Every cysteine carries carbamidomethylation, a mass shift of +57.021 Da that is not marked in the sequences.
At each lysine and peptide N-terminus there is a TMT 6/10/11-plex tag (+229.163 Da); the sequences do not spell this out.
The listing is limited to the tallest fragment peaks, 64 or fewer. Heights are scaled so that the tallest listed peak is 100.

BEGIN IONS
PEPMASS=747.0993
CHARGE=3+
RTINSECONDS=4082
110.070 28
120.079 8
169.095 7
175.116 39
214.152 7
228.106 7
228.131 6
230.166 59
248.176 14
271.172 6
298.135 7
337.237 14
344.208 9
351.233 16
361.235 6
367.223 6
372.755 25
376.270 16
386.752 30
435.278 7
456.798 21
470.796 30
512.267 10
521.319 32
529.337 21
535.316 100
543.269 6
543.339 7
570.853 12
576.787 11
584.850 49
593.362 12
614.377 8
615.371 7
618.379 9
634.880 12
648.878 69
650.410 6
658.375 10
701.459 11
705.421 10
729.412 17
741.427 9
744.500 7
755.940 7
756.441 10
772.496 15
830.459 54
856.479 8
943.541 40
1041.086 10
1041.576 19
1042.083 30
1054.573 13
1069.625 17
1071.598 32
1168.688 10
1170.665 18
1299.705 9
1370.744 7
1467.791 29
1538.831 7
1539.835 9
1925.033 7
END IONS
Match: NKAPAEVQITAEQLLR
Match confidence: 99%
Modified residues: only the fixed ones
Formula: C93[13C]8H173N25[15N]2O29
Bond coverage: 13 of 15
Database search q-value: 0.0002
Source protein: Crooked neck-like protein 1 (Crnkl1, P63154)
Observed mass: 2238.276 Da
Fragment annotation: AP internal = 169.095, y1 = 175.116, VQ internal = 228.131, intact tag = 230.166, y2-NH3 = 271.172, PAE internal = 298.135, b1 = 344.208, b2^2 = 351.233, b3^2 = 386.752, b4^2 = 435.278, b5^2 = 470.796, y4 = 529.337, b6^2 = 535.316, b7^2 = 584.850, b8^2 = 648.878, y5 = 658.375, b2 = 701.459, b9^2 = 705.421, y6 = 729.412, p-NH3^3 = 741.427, a3 = 744.500, b10^2 = 755.940, b10^2 isotope = 756.441, b3 = 772.496, y7 = 830.459, y8 = 943.541, y9-NH3 = 1054.573, b6 = 1069.625, y9 = 1071.598, b7 = 1168.688, y10 = 1170.665, y11 = 1299.705, y12 = 1370.744, y13 = 1467.791, y14 = 1538.831, y14 isotope = 1539.835

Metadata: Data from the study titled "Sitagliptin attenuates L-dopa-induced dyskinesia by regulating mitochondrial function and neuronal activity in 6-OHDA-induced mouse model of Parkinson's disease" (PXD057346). The sample was sourced from Mus musculus. The sample: run type: fraction series; material: striatum; mixed conditions: vehicle + L-dopa and sitagliptin + L-dopa; fraction: fraction 07. The proteins were cleaved with trypsin. The measurements used Orbitrap Exploris 240 as the mass spectrometer and HCD for fragmentation.